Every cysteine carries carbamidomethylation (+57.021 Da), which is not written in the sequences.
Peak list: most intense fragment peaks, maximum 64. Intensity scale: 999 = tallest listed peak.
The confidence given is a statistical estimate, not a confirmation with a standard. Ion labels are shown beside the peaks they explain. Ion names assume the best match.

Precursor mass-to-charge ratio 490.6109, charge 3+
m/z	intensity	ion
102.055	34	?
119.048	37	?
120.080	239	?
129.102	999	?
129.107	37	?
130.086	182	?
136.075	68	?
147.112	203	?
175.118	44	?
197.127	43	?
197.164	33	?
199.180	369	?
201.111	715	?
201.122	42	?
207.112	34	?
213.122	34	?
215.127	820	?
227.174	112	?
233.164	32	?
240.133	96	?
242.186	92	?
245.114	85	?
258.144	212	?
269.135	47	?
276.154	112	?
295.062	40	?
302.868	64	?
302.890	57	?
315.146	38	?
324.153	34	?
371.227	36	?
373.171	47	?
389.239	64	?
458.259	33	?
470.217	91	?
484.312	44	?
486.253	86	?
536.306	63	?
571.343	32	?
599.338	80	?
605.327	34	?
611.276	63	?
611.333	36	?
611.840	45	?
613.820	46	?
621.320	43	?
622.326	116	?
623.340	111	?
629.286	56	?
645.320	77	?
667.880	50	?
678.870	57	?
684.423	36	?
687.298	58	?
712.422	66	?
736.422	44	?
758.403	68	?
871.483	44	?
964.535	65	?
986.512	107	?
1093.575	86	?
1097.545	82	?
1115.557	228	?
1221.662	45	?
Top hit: unassigned

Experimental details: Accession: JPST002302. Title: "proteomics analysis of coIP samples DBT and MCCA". The origin of the sample is Mus musculus. Recorded for this sample: treatment: anti-DBT antibody pull-down. The protein sample was treated with trypsin for digestion. Spectra from Q Exactive, fragmentation method HCD.